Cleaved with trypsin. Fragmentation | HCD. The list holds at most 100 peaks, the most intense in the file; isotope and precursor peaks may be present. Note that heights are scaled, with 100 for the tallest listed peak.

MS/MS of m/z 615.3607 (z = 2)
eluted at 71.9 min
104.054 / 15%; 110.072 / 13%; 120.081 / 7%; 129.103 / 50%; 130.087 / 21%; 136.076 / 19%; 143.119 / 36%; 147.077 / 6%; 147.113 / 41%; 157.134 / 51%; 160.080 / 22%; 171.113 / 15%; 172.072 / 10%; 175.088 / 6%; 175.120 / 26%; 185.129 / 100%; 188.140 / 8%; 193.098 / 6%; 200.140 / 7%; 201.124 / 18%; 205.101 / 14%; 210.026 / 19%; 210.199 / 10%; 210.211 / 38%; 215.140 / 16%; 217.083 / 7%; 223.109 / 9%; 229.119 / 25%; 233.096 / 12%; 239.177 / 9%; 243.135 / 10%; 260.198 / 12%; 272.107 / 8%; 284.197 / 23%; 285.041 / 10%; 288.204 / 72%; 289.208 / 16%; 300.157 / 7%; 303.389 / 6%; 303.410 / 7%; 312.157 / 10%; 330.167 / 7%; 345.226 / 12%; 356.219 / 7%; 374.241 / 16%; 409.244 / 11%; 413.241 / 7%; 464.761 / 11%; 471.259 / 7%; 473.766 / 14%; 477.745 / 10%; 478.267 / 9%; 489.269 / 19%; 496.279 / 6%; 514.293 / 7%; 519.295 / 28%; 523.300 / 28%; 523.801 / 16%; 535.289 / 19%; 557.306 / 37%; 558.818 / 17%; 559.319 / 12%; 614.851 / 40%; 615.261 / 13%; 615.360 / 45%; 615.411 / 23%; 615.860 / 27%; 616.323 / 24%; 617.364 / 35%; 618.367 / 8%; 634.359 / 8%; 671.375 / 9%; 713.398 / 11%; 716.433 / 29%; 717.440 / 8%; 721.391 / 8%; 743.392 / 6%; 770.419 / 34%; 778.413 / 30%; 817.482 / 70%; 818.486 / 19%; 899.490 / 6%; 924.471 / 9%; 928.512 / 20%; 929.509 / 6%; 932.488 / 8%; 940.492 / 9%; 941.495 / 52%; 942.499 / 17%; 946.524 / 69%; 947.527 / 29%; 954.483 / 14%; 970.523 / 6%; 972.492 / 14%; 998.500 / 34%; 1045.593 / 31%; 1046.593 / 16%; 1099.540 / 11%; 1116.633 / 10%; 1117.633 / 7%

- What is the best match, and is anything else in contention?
  LAVETVKDNLK
Estimated confidence: 99%
Lower-ranked matches: -

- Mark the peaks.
  y1-H2O at 129.10, y1-NH3 at 130.09, y1 at 147.11, a2 at 157.13, b2 at 185.13, y2 at 260.20, b3 at 284.20, int(AVE) at 300.16, int(VET-H2O) at 312.16, int(VET) at 330.17, y3 at 374.24, y7(2+) at 409.24, b4 at 413.24, y8-H2O(2+) at 464.76, y4-H2O at 471.26, y8(2+) at 473.77, y4 at 489.27, b5-H2O at 496.28, b5 at 514.29, y9(2+) at 523.30, y9(2+) isotope at 523.80, y10(2+) at 558.82, y10(2+) isotope at 559.32, p(2+) at 615.36, p(2+) isotope at 615.86, y5 at 617.36, y5 isotope at 618.37, y6 at 716.43, y6 isotope at 717.44, y7 at 817.48, y7 isotope at 818.49, y8-H2O at 928.51, y8-H2O isotope at 929.51, y8 at 946.52, y8 isotope at 947.53, b9 at 970.52, y9 at 1045.59, y9 isotope at 1046.59, y10 at 1116.63, y10 isotope at 1117.63

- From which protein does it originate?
  Heat shock protein 60A (Hsp60A, O02649), residues 142 to 152.

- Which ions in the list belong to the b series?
  b2, b3, b4, b5 and b9.